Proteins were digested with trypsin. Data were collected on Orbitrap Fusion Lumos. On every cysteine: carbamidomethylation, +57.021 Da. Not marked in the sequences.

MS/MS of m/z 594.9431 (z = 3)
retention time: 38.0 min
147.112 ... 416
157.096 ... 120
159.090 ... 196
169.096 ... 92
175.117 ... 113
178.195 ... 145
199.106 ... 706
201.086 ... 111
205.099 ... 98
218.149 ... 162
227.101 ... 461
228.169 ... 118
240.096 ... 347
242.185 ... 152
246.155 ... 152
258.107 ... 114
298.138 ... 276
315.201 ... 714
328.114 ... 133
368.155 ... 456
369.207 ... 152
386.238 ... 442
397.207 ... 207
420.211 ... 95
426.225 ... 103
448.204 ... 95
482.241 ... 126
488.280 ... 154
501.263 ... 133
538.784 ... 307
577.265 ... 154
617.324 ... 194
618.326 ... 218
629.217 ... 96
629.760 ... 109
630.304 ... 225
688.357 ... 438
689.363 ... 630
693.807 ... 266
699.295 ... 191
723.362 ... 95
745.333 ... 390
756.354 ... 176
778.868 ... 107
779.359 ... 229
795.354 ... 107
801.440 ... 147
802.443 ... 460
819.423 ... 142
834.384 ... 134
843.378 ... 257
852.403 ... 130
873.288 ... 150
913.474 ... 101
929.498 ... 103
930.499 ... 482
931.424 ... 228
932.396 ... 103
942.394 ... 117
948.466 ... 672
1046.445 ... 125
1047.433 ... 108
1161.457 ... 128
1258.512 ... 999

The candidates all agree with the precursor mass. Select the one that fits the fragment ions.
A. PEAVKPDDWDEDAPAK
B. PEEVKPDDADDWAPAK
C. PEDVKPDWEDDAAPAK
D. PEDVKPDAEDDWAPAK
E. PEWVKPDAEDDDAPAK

A

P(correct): 99%
Peak labels: y1 at 147.11 | Imm-W at 159.09 | int. AP at 169.10 | a2 at 199.11 | int. EA at 201.09 | y2 at 218.15 | b2 at 227.10 | int. VK at 228.17 | b3 at 298.14 | y3 at 315.20 | int. PDD at 328.11 | y4-NH3 at 369.21 | y4 at 386.24 | b4 at 397.21 | y5 at 501.26 | b10++ at 577.27 | int. PDDWD at 629.22 | y11++ at 629.76 | y6 at 630.30 | y12++ at 693.81 | b12++ at 699.30 | y7 at 745.33 | y14++ at 778.87 | b8-H2O at 834.38 | y15++ at 843.38 | b8 at 852.40 | y8 at 931.42 | y9 at 1046.45 | y10 at 1161.46 | y11 at 1258.51